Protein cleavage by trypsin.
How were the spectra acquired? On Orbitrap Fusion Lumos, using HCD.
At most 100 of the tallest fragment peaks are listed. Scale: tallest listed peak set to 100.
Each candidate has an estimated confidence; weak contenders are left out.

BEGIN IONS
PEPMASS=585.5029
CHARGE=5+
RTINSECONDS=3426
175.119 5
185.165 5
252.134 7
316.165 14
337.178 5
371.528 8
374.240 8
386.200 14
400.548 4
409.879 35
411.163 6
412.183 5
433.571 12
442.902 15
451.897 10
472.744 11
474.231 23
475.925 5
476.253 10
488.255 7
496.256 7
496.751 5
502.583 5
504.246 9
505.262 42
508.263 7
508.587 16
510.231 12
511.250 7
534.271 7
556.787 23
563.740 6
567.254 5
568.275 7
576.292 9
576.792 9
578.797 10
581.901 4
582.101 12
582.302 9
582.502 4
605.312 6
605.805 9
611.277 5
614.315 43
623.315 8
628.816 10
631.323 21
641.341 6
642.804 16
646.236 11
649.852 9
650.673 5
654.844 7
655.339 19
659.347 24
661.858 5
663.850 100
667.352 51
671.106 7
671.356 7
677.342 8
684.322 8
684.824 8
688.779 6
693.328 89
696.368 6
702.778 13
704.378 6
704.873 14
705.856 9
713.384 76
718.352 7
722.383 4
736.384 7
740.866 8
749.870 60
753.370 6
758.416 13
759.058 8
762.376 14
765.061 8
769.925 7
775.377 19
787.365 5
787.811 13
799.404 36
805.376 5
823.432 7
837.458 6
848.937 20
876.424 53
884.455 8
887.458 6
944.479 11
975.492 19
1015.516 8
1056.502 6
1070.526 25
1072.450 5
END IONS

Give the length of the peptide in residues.
The peptide has 28 residues.

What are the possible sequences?
1) QDRSKGTVHFAVVITDGHVTGSPC[+57.0215]GGIK, 0.99

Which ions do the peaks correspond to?
y6++ (316.165); b9+++ (337.178); y4+ (374.240); b10+++ (386.200); b11+++ (409.879); internal TDGH (411.163); b12+++ (442.902); b13+++ (475.925); y10++ (488.255); b9-H2O++ (496.256); b9-NH3++ (496.751); b9++ (505.262); y5+ (534.271); b10++ (578.797); prec-H2O^5 (581.901); prec-NH3^5 (582.101); prec-NH3^5 iso1 (582.302); prec-NH3^5 iso2 (582.502); b11-H2O++ (605.312); b11-NH3++ (605.805); b11++ (614.315); y6+ (631.323); y13++ (642.804); b12-H2O++ (654.844); b12-NH3++ (655.339); b12++ (663.850); y14-H2O++ (684.322); y14-H2O++ iso1 (684.824); y14++ (693.328); b13-H2O++ (704.378); b13-NH3++ (704.873); b13++ (713.384); y7+ (718.352); y15-H2O++ (740.866); y15++ (749.870); b22+++ (765.061); b14++ (769.925); y8+ (775.377); y16++ (799.404); y17++ (848.937); y9+ (876.424); y18++ (884.455); y10+ (975.492)